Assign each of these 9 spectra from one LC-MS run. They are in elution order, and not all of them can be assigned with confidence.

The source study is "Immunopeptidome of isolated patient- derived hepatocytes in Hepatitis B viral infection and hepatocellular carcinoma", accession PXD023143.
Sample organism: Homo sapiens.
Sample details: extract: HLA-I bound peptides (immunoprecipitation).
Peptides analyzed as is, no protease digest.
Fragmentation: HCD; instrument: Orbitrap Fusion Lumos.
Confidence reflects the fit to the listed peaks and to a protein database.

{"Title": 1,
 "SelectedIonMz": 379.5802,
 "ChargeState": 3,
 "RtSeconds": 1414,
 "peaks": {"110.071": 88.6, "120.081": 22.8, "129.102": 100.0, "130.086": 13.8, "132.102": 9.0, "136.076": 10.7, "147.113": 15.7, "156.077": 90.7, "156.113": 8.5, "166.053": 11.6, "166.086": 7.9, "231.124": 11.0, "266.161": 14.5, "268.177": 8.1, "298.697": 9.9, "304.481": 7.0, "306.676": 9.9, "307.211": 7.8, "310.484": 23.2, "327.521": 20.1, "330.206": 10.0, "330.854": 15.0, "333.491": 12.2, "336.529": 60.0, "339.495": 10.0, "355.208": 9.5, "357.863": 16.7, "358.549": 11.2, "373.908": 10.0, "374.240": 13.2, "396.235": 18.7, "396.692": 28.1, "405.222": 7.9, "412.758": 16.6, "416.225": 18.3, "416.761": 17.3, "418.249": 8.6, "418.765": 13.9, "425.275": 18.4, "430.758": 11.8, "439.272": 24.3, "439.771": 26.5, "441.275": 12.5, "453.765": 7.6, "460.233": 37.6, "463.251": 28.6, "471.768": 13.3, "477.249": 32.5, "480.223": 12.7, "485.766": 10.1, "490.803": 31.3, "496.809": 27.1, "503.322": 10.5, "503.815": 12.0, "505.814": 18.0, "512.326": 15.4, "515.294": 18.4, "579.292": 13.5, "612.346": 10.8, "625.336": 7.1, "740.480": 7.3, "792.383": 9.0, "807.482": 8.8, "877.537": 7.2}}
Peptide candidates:
1. KRKEVVHKI, strong
Calculated mass: 1135.7190 Da
Matched intensity: 18%
Annotated peaks:
- Imm-H, 110.071
- y1+, 132.102
- b2-NH3+, 268.177
- precursor-NH3+++, 373.908
- precursor-NH3+++ iso1, 374.240
- b7-NH3++, 430.758
- b7++, 439.272
- b7++ iso1, 439.771
- b8++, 503.322
- b6+, 740.480
- b7+, 877.537

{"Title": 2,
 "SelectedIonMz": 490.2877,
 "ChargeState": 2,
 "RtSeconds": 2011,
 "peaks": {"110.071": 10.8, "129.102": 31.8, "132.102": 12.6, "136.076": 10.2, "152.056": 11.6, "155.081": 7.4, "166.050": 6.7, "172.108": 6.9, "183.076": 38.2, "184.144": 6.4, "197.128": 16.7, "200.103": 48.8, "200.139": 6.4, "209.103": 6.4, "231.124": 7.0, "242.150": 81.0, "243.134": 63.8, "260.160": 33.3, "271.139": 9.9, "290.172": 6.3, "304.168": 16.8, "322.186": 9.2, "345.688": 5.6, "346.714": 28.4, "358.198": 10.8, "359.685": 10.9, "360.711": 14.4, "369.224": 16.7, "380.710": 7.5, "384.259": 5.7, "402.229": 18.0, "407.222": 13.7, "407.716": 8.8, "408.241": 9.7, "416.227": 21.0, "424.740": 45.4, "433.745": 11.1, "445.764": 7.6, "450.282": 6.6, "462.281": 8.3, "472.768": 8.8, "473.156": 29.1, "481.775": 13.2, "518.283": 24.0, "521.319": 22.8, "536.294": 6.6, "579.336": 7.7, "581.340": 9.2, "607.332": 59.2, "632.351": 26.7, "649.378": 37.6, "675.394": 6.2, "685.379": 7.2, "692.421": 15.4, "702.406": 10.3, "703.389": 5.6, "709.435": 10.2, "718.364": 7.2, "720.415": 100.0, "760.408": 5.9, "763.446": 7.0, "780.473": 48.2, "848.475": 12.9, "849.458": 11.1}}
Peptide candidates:
1. AQAKHAIQI, very strong
Calculated mass: 978.5611 Da
Matched intensity: 64%
Annotated peaks:
- Imm-H, 110.071
- y1+, 132.102
- a2+, 172.108
- b2-NH3+, 183.076
- b2+, 200.103
- internal AK, 200.139
- internal HA, 209.103
- y2-H2O+, 242.150
- y2-NH3+, 243.134
- y2+, 260.160
- b3+, 271.139
- b6++, 304.168
- internal HAI, 322.186
- b7++, 360.711
- b8-NH3++, 416.227
- b8++, 424.740
- internal KHAI, 450.282
- precursor-NH3++, 481.775
- b5-H2O+, 518.283
- b5+, 536.294
- a6+, 579.336
- y5+, 581.340
- b6+, 607.332
- a7+, 692.421
- b7-H2O+, 702.406
- b7-NH3+, 703.389
- y6+, 709.435
- b7+, 720.415
- y7-NH3+, 763.446
- y7+, 780.473
- b8+, 848.475

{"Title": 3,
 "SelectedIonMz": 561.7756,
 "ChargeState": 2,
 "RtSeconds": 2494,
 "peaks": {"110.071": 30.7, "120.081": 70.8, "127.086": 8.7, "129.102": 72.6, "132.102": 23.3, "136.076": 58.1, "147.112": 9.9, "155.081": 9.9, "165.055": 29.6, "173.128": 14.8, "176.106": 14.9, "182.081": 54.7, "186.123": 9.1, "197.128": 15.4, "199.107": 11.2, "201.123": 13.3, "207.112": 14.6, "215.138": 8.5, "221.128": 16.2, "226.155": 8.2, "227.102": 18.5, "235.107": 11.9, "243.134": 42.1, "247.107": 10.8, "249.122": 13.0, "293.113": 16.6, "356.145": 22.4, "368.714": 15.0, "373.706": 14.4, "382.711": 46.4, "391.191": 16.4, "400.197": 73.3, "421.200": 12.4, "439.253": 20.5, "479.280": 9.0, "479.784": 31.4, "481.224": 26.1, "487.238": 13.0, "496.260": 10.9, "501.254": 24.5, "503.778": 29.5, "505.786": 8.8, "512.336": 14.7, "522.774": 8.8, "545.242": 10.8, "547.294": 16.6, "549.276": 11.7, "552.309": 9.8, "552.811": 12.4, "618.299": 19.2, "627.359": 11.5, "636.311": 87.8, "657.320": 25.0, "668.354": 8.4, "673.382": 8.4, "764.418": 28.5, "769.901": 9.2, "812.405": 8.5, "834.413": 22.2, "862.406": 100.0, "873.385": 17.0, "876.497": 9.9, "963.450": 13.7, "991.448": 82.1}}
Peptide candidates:
1. RQYTSPEEI, very strong
Calculated mass: 1121.5353 Da
Matched intensity: 33%
Annotated peaks:
- y1+, 132.102
- Imm-Y, 136.076
- y2-H2O+, 243.134
- internal PEE, 356.145
- y4+, 487.238
- b4+, 549.276
- b5-H2O+, 618.299
- b5+, 636.311
- a7+, 834.413
- b7+, 862.406
- a8+, 963.450
- b8+, 991.448

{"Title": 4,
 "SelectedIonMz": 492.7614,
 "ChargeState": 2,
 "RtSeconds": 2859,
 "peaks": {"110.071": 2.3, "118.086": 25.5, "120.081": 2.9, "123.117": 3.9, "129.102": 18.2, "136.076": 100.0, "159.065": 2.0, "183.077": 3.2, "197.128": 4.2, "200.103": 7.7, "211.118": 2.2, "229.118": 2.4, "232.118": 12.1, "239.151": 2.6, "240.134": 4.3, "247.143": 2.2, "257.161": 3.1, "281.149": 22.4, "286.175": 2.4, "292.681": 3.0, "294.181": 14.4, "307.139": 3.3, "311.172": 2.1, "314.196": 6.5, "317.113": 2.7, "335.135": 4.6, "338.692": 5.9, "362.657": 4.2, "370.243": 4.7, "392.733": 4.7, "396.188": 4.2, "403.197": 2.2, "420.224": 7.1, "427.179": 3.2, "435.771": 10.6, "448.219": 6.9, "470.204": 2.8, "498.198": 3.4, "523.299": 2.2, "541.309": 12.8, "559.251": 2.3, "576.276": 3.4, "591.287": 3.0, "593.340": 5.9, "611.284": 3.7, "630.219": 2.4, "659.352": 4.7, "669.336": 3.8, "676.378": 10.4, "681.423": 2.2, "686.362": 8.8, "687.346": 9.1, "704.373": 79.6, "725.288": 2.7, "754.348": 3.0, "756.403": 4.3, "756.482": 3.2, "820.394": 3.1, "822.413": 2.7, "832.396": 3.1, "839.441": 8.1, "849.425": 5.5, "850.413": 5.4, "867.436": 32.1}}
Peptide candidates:
1. KQLGGGYYV, very strong
Calculated mass: 983.5076 Da
Matched intensity: 62%
Annotated peaks:
- y1+, 118.086
- Imm-Y, 136.076
- b2-H2O+, 239.151
- b2-NH3+, 240.134
- b2+, 257.161
- y2+, 281.149
- internal GGGY, 335.135
- b3+, 370.243
- b6-H2O+, 523.299
- b6+, 541.309
- a7+, 676.378
- b7-H2O+, 686.362
- b7-NH3+, 687.346
- b7+, 704.373
- a8+, 839.441
- b8-H2O+, 849.425
- b8-NH3+, 850.413
- b8+, 867.436

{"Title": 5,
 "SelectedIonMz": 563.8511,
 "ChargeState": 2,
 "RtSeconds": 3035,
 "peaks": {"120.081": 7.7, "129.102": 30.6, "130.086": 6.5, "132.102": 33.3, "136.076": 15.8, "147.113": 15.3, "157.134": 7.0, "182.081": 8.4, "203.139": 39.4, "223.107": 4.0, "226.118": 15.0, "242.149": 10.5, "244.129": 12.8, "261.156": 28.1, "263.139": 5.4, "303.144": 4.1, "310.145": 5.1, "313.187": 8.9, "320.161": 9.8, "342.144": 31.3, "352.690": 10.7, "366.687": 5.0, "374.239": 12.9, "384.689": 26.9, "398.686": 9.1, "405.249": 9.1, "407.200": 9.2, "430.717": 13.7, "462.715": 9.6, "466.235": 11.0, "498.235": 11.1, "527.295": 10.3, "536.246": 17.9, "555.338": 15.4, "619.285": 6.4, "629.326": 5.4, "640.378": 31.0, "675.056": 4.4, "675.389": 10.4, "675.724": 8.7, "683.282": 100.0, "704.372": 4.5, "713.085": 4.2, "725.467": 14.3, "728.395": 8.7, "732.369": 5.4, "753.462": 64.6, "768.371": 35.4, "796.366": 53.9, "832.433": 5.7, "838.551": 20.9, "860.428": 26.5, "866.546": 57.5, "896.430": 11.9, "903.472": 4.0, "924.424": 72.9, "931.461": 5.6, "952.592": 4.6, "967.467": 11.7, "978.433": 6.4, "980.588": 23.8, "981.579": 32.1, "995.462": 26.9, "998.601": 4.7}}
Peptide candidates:
1. GALRIEILNK, weak
2. RQLELILNK, very weak
Annotated peaks (top candidate):
- y1-H2O+, 129.102
- y1-NH3+, 130.086
- y1+, 147.113
- b3+, 242.149
- y2-NH3+, 244.129
- y2+, 261.156
- y3+, 374.239
- precursor-NH3++, 555.338
- b6+, 640.378
- a7+, 725.467
- b7+, 753.462
- a8+, 838.551
- b8+, 866.546
- a9+, 952.592
- b9+, 980.588
Probably mixed in: YRTDM(ox)IQAL/2 at m/z 563.78, with y1+ 132.102, y2+ 203.139, b4+ 536.246, b5+ 683.282, b6+ 796.366, b7+ 924.424, b8+ 995.462

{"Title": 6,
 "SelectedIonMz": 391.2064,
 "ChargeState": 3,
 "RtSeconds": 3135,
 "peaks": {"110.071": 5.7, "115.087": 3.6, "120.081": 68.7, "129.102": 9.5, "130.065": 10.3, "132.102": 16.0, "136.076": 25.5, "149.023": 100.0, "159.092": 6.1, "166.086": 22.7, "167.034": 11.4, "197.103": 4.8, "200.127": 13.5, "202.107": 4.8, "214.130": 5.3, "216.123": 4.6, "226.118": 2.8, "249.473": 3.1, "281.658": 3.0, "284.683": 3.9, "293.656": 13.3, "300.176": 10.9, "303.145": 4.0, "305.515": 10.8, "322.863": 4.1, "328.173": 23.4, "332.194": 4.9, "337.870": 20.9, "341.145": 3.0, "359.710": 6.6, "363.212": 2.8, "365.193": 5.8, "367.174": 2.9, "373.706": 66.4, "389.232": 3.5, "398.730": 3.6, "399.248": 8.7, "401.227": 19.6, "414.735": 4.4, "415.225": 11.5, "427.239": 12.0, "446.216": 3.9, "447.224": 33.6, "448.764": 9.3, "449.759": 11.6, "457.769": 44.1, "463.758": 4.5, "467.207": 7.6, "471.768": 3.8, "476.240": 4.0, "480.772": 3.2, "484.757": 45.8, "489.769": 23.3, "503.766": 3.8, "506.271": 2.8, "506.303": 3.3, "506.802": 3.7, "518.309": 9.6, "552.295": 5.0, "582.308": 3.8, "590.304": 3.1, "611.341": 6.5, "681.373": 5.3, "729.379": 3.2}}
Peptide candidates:
1. GRNVYRM(ox)LF, very strong
Calculated mass: 1170.5968 Da
Matched intensity: 40%
Annotated peaks:
- Imm-F, 120.081
- Imm-Y, 136.076
- y1+, 166.086
- b2-NH3+, 197.103
- b2+, 214.130
- a3+, 300.176
- b3+, 328.173
- b6-NH3++, 365.193
- b6++, 373.706
- a4+, 399.248
- b4+, 427.239
- b7++, 447.224
- internal YRM(ox), 467.207
- b8++, 503.766
- y4-CH4SO+, 518.309
- y4+, 582.308
- b5+, 590.304
- y5-CH4SO+, 681.373
- b6-NH3+, 729.379

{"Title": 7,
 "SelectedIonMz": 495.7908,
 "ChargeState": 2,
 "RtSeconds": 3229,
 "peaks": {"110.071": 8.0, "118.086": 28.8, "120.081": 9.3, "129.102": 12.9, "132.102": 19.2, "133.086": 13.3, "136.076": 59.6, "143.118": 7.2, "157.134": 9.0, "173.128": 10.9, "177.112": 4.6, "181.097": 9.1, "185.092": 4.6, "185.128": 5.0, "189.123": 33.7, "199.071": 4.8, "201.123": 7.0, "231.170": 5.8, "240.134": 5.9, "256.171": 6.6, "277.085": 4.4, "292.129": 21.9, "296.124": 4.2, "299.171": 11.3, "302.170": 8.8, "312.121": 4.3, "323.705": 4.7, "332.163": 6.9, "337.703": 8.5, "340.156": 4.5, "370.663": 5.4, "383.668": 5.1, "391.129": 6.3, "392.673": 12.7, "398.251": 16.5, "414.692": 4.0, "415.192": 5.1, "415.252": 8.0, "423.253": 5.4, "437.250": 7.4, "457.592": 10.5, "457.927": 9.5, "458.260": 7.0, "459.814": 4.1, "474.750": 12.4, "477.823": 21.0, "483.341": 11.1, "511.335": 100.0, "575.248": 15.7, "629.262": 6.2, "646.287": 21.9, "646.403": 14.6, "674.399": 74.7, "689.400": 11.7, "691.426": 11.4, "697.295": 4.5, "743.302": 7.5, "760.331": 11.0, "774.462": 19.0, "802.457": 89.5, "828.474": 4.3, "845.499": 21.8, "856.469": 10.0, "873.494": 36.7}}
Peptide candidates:
1. RQLLYQAV, very strong
Calculated mass: 989.5658 Da
Matched intensity: 60%
Annotated peaks:
- y1+, 118.086
- Imm-Y, 136.076
- y2+, 189.123
- b4++, 256.171
- internal YQ, 292.129
- y3-H2O+, 299.171
- b5++, 337.703
- b3+, 398.251
- b7++, 437.250
- a4+, 483.341
- b4+, 511.335
- a5+, 646.403
- b5+, 674.399
- a6+, 774.462
- b6+, 802.457
- a7+, 845.499
- b7-NH3+, 856.469
- b7+, 873.494

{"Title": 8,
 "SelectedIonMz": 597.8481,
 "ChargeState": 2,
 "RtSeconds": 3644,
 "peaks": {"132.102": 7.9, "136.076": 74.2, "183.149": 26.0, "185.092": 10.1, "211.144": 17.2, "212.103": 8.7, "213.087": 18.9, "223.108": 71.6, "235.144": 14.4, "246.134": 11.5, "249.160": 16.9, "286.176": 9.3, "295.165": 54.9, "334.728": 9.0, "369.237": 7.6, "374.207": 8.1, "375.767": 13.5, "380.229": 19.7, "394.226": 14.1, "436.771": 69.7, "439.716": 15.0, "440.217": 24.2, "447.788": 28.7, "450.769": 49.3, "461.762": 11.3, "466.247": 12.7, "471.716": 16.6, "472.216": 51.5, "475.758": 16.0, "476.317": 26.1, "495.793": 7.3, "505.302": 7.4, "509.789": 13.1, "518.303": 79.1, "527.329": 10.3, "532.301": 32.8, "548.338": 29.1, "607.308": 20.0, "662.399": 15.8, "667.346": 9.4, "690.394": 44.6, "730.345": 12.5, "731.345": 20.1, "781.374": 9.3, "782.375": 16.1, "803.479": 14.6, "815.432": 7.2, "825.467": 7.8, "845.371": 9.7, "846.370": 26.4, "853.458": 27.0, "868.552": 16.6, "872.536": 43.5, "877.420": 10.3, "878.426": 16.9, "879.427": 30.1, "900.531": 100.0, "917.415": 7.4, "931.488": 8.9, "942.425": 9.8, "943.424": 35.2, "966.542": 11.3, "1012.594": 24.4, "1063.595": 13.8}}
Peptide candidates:
1. RIKEYPLYI, very strong
Calculated mass: 1193.6808 Da
Matched intensity: 32%
Annotated peaks:
- y1+, 132.102
- Imm-Y, 136.076
- y2+, 295.165
- internal YPL, 374.207
- b6++, 394.226
- b7++, 450.769
- y4+, 505.302
- b4+, 527.329
- b8++, 532.301
- a5+, 662.399
- b5+, 690.394
- a7+, 872.536
- b7+, 900.531
- b8+, 1063.595

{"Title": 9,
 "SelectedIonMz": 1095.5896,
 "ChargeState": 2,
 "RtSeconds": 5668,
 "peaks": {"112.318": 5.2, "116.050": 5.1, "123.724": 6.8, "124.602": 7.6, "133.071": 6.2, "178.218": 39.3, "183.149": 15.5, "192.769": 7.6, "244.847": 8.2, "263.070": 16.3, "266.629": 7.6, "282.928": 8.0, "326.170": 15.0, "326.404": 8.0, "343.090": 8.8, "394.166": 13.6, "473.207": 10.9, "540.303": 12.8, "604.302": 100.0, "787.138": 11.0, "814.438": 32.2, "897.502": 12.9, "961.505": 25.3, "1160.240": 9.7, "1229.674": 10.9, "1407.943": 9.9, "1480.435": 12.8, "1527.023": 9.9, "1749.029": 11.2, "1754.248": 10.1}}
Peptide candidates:
1. TTIAAEKNSTIVFPLPIDM(ox)L, weak
Annotated peaks:
- internal PID, 326.170
- y3+, 394.166
- internal PIDM(ox), 473.207
- y5-CH4SO+, 540.303
- y5+, 604.302
- y7+, 814.438
- y8+, 961.505
- b12+, 1229.674